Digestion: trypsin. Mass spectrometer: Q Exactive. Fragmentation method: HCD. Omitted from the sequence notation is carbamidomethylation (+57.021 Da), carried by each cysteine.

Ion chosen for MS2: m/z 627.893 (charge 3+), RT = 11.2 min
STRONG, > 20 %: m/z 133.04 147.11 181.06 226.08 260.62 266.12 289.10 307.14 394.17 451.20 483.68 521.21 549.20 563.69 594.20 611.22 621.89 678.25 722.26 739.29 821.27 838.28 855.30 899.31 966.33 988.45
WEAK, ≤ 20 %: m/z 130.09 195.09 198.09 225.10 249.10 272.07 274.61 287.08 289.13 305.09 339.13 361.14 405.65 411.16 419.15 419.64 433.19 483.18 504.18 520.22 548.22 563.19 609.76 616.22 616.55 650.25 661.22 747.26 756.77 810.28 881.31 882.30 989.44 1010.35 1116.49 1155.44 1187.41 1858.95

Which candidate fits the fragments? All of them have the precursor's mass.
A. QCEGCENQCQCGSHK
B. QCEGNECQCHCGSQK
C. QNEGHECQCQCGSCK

Choice C, QNEGHECQCQCGSCK. Matching the b and y ions to the spectrum gives 2 for A, 2 for B and 10 for C.

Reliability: 99%
Ions assigned: {"y1-NH3": 130.09, "imm. C(cam)": 133.04, "y1": 147.11, "internal-GH": 195.09, "b2-H2O": 225.10, "b2-NH3": 226.08, "b5-H2O^2+": 274.61, "internal-CGS-H2O": 287.08, "internal-CQ": 289.10, "y2-H2O": 289.13, "internal-CGS": 305.09, "y2": 307.14, "b6-H2O^2+": 339.13, "y6-H2O^2+": 361.14, "y3": 394.17, "b4-H2O": 411.16, "b7-H2O^2+": 419.15, "b7-NH3^2+": 419.64, "y4-H2O": 433.19, "y4": 451.20, "b8-H2O^2+": 483.18, "b8-NH3^2+": 483.68, "y12^3+": 504.18, "b5-H2O": 548.22, "b5-NH3": 549.20, "b9-H2O^2+": 563.19, "b9-NH3^2+": 563.69, "y9^2+": 594.20, "y5": 611.22, "precursor-H2O^3+": 621.89, "b6-NH3": 678.25, "y6-NH3": 722.26, "y6": 739.29, "y12-NH3^2+": 747.26, "b7-NH3": 838.28, "b7": 855.30, "y7-H2O": 881.31, "y7-NH3": 882.30, "y7": 899.31, "b8-NH3": 966.33, "y8-NH3": 1010.35, "y9": 1187.41}